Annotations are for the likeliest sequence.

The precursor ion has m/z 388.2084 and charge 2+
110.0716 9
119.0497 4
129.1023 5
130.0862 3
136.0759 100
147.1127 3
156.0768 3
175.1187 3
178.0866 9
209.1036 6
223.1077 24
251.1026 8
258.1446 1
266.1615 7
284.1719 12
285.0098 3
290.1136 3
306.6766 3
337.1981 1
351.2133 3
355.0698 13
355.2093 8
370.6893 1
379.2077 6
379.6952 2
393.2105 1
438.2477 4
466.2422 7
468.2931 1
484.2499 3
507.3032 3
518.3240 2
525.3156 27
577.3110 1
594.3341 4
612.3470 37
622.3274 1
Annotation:
- 147.1127: y1+
- 284.1719: y2+
- 355.2093: y3+
- 468.2931: y4+
- 525.3156: y5+
- 612.3470: y6+
- 306.6766: y6++
- 251.1026: b2+
- 129.1023: y1-H2O+
- 130.0862: y1-NH3+
- 266.1615: y2-H2O+
- 337.1981: y3-H2O+
- 594.3341: y6-H2O+
- 290.1136: b3-H2O+
- 223.1077: a2+
- 379.2077: prec-H2O++
- 379.6952: prec-NH3++
- 209.1036: int(AH)
- 258.1446: int(SGI)
- 110.0716: H immonium
- 136.0759: Y immonium
Peptide call: YSGIAHK (99%)
Mods: none | Elemental formula: C35H54N10O10 | Calculated mass: 774.4024 Da | Mass error: -0.2 ppm | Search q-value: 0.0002 | Residues whose order the peaks leave open: none

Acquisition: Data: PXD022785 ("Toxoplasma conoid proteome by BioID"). Material from Toxoplasma gondii RH was analysed. Conditions of this sample: strain: RH Δku80 TATi; material: tachyzoites; treatment: biotin; dose: 150 µM; time: 24 h; medium: ED1 medium in human foreskin fibroblasts; extract: streptavidin pulldown. Digestion of the proteins employed trypsin. For these measurements the instrument was Q Exactive.